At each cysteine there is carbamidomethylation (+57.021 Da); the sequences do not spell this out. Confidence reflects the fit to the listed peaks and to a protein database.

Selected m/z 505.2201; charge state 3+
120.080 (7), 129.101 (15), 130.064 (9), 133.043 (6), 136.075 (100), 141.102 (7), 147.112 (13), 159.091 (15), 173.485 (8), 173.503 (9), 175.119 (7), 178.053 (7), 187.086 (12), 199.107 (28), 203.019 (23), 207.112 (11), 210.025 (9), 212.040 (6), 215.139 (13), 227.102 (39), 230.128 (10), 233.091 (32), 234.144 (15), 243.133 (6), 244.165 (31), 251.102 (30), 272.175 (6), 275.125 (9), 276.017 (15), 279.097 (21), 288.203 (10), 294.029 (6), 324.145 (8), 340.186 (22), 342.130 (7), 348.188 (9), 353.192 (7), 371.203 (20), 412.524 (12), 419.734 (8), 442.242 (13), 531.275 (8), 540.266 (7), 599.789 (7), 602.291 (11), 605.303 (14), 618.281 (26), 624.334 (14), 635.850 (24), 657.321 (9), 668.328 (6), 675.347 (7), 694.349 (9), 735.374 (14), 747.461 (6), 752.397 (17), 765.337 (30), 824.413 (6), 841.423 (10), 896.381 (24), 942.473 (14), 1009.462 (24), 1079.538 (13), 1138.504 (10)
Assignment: YDPELMCYAHSK, almost certain, 99%
Modifications: only the fixed ones | Backbone bonds with an ion: 10 of 11 | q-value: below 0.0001 | Protein match: Di-N-acetylchitobiase (Ctbs, Q8R242) | Order not shown by the fragments: Y1-D2
Interpreted peaks: 147.112 (y1) | 234.144 (y2) | 371.203 (y3) | 442.242 (y4) | 605.303 (y5) | 765.337 (y6) | 896.381 (y7) | 1009.462 (y8) | 1138.504 (y9) | 412.524 (y10^3+) | 279.097 (b2) | 618.281 (b5) | 129.101 (y1-H2O) | 353.192 (y3-H2O) | 251.102 (a2) | 340.186 (internal PEL) | 342.130 (internal DPE) | 133.043 (imm. C(cam)) | 136.075 (imm. Y)

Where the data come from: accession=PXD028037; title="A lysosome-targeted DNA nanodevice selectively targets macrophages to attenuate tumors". Derived from Mus musculus. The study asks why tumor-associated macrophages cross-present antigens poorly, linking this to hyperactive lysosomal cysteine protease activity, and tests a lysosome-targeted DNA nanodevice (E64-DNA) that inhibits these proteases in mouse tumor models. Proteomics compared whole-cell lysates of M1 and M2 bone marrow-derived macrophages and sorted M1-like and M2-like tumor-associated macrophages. Proteins were cut into peptides with trypsin. Recorded with HCD fragmentation (instrument: Orbitrap Fusion Lumos).